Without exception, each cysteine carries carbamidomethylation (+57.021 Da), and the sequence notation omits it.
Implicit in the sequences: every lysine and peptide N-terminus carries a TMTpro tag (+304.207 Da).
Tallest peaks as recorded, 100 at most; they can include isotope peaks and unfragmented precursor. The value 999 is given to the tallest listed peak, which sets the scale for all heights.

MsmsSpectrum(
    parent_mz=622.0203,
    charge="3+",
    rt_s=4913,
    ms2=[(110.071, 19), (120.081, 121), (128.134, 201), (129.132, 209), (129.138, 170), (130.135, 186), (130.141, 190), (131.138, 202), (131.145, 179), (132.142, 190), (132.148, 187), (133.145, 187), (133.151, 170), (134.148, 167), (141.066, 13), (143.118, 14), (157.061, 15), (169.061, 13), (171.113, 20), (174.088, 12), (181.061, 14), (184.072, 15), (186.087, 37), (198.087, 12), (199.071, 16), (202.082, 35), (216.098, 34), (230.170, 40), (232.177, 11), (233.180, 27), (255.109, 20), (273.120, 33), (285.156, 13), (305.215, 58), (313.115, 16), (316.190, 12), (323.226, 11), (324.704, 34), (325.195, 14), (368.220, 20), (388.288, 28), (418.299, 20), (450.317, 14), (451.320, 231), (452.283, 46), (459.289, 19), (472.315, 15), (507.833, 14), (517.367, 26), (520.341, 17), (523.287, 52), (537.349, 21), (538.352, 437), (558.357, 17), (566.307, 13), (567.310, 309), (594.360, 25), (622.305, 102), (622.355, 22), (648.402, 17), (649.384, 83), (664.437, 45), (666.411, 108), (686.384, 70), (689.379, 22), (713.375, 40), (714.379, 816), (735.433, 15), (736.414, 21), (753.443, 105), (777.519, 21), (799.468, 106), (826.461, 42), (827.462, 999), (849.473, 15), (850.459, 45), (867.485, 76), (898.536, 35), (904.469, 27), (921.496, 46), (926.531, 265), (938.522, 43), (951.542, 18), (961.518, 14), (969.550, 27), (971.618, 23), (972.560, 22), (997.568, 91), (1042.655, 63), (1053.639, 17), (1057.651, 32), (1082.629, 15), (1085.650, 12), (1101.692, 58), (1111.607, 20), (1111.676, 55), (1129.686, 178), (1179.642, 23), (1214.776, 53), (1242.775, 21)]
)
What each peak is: 827.46 b4, 714.38 b3, 538.35 y2, 567.31 b2, 926.53 b5, 451.32 y1, 129.13 reporter ion, 131.14 reporter ion, 128.13 reporter ion, 130.14 reporter ion, 132.14 reporter ion, 132.15 reporter ion, 133.15 reporter ion, 130.14 reporter ion, 131.15 reporter ion, 129.14 reporter ion, 133.15 reporter ion, 134.15 reporter ion, 120.08 imm. F, 666.41 y3, 799.47 a4, 753.44 y4, 997.57 b6, 867.49 y5, 686.38 a3, 305.22 whole tag, 452.28 b1, 921.50 y6-NH3, 850.46 y5-NH3, 938.52 y6, 186.09 int AN, 898.54 a5, 202.08 int NS, 216.10 int SQ, 324.70 y3-H2O++, 273.12 int ANS, 736.41 y4-NH3, 171.11 int VA, 368.22 y4-H2O++, 255.11 int ANS-H2O, 1111.61 b7, 520.34 y2-H2O, 648.40 y3-H2O, 184.07 int NS-H2O, 735.43 y4-H2O, 849.47 y5-H2O, 143.12 int VA-CO, 325.20 y3-NH3++, 285.16 int VAN, 174.09 int NS-CO, 198.09 int SQ-H2O
Candidates: {"FDFLVANSQSK": 0.99}
Modifications: only the fixed ones
Formula: C73[13C]14H136N16[15N]4O24
Intensity explained: 82%
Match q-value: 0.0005
Measured neutral mass: 1863.039 Da
Order not shown by the fragments: none

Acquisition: Sample organism: Rattus norvegicus. Recorded for this sample: material: hippocampus; time: aged (70 weeks old at start); tmt mix: ethanol gavage and water gavage rats; fraction: 5. The peptides come from proteins digested with trypsin. The instrument was Q Exactive HF.